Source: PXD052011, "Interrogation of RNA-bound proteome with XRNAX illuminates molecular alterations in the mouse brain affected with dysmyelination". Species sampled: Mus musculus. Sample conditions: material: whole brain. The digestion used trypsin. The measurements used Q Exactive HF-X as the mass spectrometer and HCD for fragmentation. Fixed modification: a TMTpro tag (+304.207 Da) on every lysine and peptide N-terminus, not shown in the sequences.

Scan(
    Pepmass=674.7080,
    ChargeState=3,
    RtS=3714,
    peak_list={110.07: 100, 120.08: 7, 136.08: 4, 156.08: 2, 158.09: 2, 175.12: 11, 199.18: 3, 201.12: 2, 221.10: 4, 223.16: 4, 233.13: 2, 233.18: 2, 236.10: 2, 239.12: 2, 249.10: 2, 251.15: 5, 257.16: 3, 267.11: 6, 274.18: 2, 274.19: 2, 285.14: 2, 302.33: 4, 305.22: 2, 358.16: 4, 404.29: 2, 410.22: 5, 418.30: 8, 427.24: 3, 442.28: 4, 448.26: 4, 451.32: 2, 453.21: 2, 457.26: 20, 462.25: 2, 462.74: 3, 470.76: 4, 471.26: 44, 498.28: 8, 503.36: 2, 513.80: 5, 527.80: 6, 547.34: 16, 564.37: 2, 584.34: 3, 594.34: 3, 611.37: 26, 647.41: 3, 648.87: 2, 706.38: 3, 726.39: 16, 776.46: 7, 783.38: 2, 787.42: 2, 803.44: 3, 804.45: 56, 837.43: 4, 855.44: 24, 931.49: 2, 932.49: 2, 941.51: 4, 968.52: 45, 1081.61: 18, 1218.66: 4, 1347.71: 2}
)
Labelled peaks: [(175.12, "y1+ +R"), (274.19, "y2+ +V"), (427.24, "y3+ +H(+15.99)"), (498.28, "y4+ +A"), (611.37, "y5+ +I"), (726.39, "y6+ +D"), (855.44, "y7+ +E"), (968.52, "y8+ +L"), (1081.61, "y9+ +L"), (1218.66, "y10+ +H"), (1347.71, "y11+ +E"), (418.30, "b1+ +L"), (547.34, "b2+ +E"), (804.45, "b4+ +QE"), (941.51, "b5+ +H"), (471.26, "b5++"), (527.80, "b6++ +L"), (584.34, "b7++ +L"), (648.87, "b8++ +E"), (706.38, "b9++ +D"), (158.09, "y1-NH3+"), (257.16, "y2-NH3+"), (410.22, "y3-NH3+"), (594.34, "y5-NH3+"), (837.43, "y7-H2O+"), (787.42, "b4-NH3+"), (462.25, "b5-H2O++"), (462.74, "b5-NH3++"), (647.41, "a3+"), (776.46, "a4+"), (223.16, "int(HL-CO)"), (239.12, "int(EH-CO)"), (249.10, "int(EH-H2O)"), (251.15, "int(HL)"), (267.11, "int(EH)"), (358.16, "int(LED)"), (453.21, "int(DIAH(+15.99))"), (110.07, "H immonium"), (305.22, "whole tag")]
Peptide: LEQEHLLEDIAH(+15.99)VR
Confidence in the match: 0.90
Modifications: oxidation on H12; Elemental formula: C82[13C]7H145N23[15N]2O28; Monoisotopic mass: 2021.0866 Da; Error: +7.7 ppm; Backbone bonds with an ion: 13 of 13; Species: Mus musculus; Order taken from the database: none